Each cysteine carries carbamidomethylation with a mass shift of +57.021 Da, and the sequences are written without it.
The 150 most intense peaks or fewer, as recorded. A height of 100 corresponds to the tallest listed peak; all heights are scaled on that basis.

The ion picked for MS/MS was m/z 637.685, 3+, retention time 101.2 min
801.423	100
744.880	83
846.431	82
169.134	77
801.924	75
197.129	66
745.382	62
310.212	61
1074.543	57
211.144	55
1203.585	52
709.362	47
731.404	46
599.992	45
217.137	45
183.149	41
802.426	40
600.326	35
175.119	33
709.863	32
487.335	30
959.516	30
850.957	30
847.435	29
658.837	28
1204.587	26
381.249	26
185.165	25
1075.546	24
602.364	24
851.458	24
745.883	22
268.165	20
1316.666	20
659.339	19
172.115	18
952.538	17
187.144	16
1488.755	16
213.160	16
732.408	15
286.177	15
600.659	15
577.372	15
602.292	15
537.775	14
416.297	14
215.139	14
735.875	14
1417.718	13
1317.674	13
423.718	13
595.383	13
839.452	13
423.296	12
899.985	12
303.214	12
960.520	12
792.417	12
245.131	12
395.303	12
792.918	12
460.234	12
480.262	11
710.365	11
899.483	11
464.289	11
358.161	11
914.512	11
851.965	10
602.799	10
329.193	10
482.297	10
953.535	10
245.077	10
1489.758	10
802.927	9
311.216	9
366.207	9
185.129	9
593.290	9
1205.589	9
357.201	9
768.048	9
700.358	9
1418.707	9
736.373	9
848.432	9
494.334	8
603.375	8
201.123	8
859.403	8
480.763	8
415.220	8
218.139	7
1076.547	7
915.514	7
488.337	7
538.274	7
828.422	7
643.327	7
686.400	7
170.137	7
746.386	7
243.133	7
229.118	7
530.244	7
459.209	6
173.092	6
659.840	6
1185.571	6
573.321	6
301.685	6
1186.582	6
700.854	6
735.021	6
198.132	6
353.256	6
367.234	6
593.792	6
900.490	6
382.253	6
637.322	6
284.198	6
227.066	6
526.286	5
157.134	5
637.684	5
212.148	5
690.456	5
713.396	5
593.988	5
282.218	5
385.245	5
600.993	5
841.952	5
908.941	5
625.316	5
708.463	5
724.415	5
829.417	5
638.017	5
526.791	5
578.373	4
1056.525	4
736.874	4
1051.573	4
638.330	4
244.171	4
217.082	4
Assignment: LPVIATLEDLDEDALKR
Confidence in the match: very strong, 99%
Competing matches: none in contention
PTMs: none; Share of listed intensity explained: 89%; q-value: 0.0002; Source protein: ATP-dependent Clp protease ATP-binding subunit ClpX (clpX, A0A3G8M7D3); Position in protein: 305-321; Neutral mass: 1910.033 Da; Residues whose order the peaks leave open: none
Peak annotations:
175.119 → y1
303.214 → y2
416.297 → y3
487.335 → y4
244.171 → y4^2
602.364 → y5
301.685 → y5^2
731.404 → y6
366.207 → y6^2
846.431 → y7
423.718 → y7^2
959.516 → y8
480.262 → y8^2
1074.543 → y9
537.775 → y9^2
1203.585 → y10
602.292 → y10^2
1316.666 → y11
658.837 → y11^2
1417.718 → y12
709.362 → y12^2
1488.755 → y13
744.880 → y13^2
801.423 → y14^2
850.957 → y15^2
899.483 → y16^2
599.992 → y16^3
211.144 → b2
310.212 → b3
423.296 → b4
494.334 → b5
595.383 → b6
708.463 → b7
952.538 → b9
713.396 → y6-H2O
357.201 → y6-H2O^2
828.422 → y7-H2O
1056.525 → y9-H2O
1185.571 → y10-H2O
593.290 → y10-H2O^2
700.358 → y12-H2O^2
735.875 → y13-H2O^2
792.417 → y14-H2O^2
841.952 → y15-H2O^2
577.372 → b6-H2O
690.456 → b7-H2O
183.149 → a2
282.218 → a3
395.303 → a4
637.684 → p^3
157.134 → int. IA-CO
169.134 → int. PV-CO
173.092 → int. AT
185.129 → int. IA
185.165 → int. VI-CO
187.144 → int. TL-CO
197.129 → int. PV
201.123 → int. DL-CO
213.160 → int. VI
215.139 → int. TL
217.082 → int. ED-CO
227.066 → int. ED-H2O
229.118 → int. DL
243.133 → int. LE
245.077 → int. ED
268.165 → int. IAT-H2O
284.198 → int. VIA
286.177 → int. IAT
358.161 → int. LED
381.249 → int. PVIA
385.245 → int. VIAT
415.220 → int. ATLE
459.209 → int. TLED
482.297 → int. PVIAT
170.137 → int. PV-CO 13C
198.132 → int. PV 13C
212.148 → b2 13C
311.216 → b3 13C
382.253 → int. PVIA 13C
480.763 → y8^2 13C
488.337 → y4 13C
538.274 → y9^2 13C
578.373 → b6-H2O 13C
593.792 → y10-H2O^2 13C
600.326 → y16^3 13C
600.659 → y16^3 13C2
600.993 → y16^3 13C3
602.799 → y10^2 13C
638.017 → p^3 13C
659.339 → y11^2 13C
659.840 → y11^2 13C2
700.854 → y12-H2O^2 13C
709.863 → y12^2 13C
710.365 → y12^2 13C2
732.408 → y6 13C
736.373 → y13-H2O^2 13C
736.874 → y13-H2O^2 13C2
745.382 → y13^2 13C
745.883 → y13^2 13C2
746.386 → y13^2 13C3
792.918 → y14-H2O^2 13C
801.924 → y14^2 13C
802.426 → y14^2 13C2
802.927 → y14^2 13C3
829.417 → y7-H2O 13C
847.435 → y7 13C
848.432 → y7 13C2
851.458 → y15^2 13C
851.965 → y15^2 13C2
899.985 → y16^2 13C
900.490 → y16^2 13C2
953.535 → b9 13C
960.520 → y8 13C
1075.546 → y9 13C
1076.547 → y9 13C2
1186.582 → y10-H2O 13C
1204.587 → y10 13C
1205.589 → y10 13C2
1317.674 → y11 13C
1489.758 → y13 13C

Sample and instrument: The sample material stems from Methylocystis hydrogenophila. Recorded for this sample: strain: SC2; material: cells. enzyme=trypsin. The instrument used was Q Exactive.